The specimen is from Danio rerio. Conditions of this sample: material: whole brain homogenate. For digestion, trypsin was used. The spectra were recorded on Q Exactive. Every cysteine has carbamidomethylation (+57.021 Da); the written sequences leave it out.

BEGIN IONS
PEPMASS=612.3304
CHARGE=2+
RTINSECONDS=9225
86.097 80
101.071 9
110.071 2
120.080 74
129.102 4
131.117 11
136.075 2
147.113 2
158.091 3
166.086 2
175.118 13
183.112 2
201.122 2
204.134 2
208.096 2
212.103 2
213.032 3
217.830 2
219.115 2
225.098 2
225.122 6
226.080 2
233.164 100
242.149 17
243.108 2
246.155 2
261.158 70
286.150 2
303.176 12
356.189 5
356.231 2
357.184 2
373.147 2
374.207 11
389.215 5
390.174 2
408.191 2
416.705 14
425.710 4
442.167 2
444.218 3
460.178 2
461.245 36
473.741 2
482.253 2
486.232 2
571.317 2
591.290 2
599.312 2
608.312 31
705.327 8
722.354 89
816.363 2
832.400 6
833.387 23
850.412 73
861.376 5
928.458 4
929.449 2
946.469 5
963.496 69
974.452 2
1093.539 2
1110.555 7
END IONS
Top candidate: LFLQNFSAGAR, 0.99
Modified residues: none | Chemical formula: C56H86N16O15 | Error: +0.3 ppm
Assignments: imm(L/I) (86.097), imm(Q) (101.071), imm(F) (120.080), y1-NH3 (158.091), y1 (175.118), a2 (233.164), LQ internal (242.149), QN internal (243.108), y2 (246.155), b2 (261.158), y3-NH3 (286.150), y3 (303.176), LQN internal (356.189), b3-H2O (356.231), y4-NH3 (357.184), FLQ internal (389.215), QNF internal (390.174), y8-H2O++ (416.705), y8++ (425.710), y5-NH3 (444.218), y5 (461.245), y9-NH3++ (473.741), y9++ (482.253), y6-NH3 (591.290), b5-NH3 (599.312), y6 (608.312), y7-NH3 (705.327), y7 (722.354), y8-H2O (832.400), y8-NH3 (833.387), y8 (850.412), y9-NH3 (946.469), y9 (963.496), y10-NH3 (1093.539), y10 (1110.555)